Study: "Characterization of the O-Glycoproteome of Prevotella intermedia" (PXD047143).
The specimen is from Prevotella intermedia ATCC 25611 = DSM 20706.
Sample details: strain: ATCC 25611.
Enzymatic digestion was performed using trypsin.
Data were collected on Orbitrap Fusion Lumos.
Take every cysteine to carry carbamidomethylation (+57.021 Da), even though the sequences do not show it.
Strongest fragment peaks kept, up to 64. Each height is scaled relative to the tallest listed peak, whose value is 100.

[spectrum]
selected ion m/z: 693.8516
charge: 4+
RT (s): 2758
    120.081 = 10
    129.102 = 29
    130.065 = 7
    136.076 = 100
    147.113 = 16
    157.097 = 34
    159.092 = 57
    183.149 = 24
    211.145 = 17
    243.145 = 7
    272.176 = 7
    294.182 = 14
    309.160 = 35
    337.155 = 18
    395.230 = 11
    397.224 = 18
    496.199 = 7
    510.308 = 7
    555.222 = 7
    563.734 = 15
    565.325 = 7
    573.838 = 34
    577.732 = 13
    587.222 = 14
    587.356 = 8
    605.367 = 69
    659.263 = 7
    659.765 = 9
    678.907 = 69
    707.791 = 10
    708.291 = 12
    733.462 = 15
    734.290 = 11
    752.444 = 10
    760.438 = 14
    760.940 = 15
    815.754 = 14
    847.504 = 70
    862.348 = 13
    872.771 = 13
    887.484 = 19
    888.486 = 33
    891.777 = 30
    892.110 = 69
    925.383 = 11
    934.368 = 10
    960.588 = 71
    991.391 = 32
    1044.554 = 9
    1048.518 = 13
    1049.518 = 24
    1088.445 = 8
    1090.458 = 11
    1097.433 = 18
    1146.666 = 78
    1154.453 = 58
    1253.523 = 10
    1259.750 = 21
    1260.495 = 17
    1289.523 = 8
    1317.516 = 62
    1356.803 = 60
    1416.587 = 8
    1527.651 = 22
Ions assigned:
147.113 y1+
294.182 y2+
395.230 y3+
605.367 y5+
733.462 y6+
847.504 y7+
960.588 y8+
1146.666 y9+
573.838 y9++
1259.750 y10+
1356.803 y11+
678.907 y11++
760.438 y12++
872.771 y21+++
891.777 y22+++
157.097 b2+
1090.458 b10+
1253.523 b11+
1416.587 b12+
587.356 y5-H2O+
565.325 y9-NH3++
129.102 a2+
183.149 int PL-CO
211.145 int PL
243.145 int NK
397.224 int PLW
510.308 int PLWI
752.444 int PLWINK
120.081 imm(F)
136.076 imm(Y)
159.092 imm(W)
760.940 y12++ isotope
892.110 y22+++ isotope
First choice: VGGDYGHFQEYYPLWINKPLTFK
Confidence: secure
Modified residues: none
Calculated mass: 2771.3748 Da
Precursor error: +0.9 ppm
Explained intensity: 65%
Backbone bonds with an ion: 14 of 22
Neutral mass: 2771.377 Da
Stretches of unproven order: G3-E10, P19-L20